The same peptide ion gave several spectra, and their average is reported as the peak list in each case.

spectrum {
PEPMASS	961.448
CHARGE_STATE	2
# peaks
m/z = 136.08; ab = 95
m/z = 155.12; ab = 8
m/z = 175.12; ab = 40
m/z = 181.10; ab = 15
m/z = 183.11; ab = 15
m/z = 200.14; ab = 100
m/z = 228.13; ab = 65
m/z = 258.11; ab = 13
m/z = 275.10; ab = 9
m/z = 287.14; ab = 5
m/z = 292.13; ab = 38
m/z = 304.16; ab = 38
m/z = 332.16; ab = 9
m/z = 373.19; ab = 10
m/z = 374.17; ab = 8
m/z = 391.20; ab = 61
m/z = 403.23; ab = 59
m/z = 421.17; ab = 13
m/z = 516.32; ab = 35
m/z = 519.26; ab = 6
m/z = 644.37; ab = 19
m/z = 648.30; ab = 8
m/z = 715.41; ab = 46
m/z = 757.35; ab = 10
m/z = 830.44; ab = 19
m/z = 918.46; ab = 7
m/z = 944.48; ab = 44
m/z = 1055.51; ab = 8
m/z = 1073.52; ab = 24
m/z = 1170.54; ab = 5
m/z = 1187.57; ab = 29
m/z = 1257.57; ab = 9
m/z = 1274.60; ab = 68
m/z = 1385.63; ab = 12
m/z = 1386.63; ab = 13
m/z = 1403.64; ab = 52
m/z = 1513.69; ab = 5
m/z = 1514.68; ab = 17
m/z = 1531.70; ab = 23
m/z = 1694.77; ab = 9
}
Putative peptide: NLYQESNENDAQIVER (0.99)
Molecular formula: C79H124N24O32
Monoisotopic mass: 1920.8813 Da
Share of listed intensity explained: 94%
Bonds covered: 14 of 15
Residues whose order the peaks leave open: N1-L2
Fragment matches:
175.12: y1
304.16: y2
403.23: y3
516.32: y4
644.37: y5
715.41: y6
830.44: y7
944.48: y8
1073.52: y9
1187.57: y10
1274.60: y11
1403.64: y12
1531.70: y13
1694.77: y14
228.13: b2
391.20: b3
519.26: b4
648.30: b5
287.14: y2-NH3
1055.51: y9-H2O
1170.54: y10-NH3
1257.57: y11-NH3
1385.63: y12-H2O
1386.63: y12-NH3
1513.69: y13-H2O
1514.68: y13-NH3
757.35: y13-H2O²⁺
373.19: b3-H2O
374.17: b3-NH3
200.14: a2
258.11: internal QE
292.13: internal YQ
421.17: internal YQE
136.08: imm Y

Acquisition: The sample was obtained from Escherichia coli. The technique used to fragment the peptides was HCD.